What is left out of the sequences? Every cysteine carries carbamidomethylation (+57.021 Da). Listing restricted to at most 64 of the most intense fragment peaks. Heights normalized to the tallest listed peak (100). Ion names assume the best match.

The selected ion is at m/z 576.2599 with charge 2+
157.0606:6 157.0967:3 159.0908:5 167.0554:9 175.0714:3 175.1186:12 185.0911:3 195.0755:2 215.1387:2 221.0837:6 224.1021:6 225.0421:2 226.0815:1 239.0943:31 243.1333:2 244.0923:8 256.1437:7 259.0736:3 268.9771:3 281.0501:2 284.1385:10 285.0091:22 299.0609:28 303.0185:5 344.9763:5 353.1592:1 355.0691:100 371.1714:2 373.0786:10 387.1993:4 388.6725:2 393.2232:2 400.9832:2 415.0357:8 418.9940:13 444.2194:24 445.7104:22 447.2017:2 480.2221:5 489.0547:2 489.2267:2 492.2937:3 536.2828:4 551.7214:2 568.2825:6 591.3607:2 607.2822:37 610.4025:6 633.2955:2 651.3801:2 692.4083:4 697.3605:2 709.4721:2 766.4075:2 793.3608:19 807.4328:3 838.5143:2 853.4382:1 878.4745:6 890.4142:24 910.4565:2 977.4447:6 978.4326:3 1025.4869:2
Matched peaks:
m/z 607.2822: y5
m/z 890.4142: y7
m/z 444.2194: y4
m/z 445.7104: y7^2
m/z 793.3608: y6
m/z 175.1186: y1
m/z 244.0923: b3-H2O
m/z 977.4447: y8
m/z 157.0606: b2-H2O
m/z 480.2221: y8-H2O^2
m/z 159.0908: immonium W
m/z 387.1993: y3
m/z 175.0714: b2
m/z 371.1714: int SPW
m/z 489.2267: y8^2
m/z 388.6725: y6-NH3^2
m/z 447.2017: int PWY
m/z 353.1592: int SPW-H2O
Best hit: SSSPWYGPDR, 99%
Modifications: none
Elemental formula: C51H70N14O17
Mass error: +0.8 ppm
Matched intensity: 35%
Bond coverage: 7 of 9
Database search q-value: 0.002
Order not fixed by the main ion series: P8-D9

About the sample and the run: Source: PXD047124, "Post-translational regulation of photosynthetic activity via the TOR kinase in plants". Sample: Nicotiana benthamiana. The sample: material: leaf; treatment: biotin labelling; time: 30 min; extract: streptavidin enrichment of biotinylated proteins. Enzyme: trypsin. Spectra from Q Exactive, fragmentation method HCD.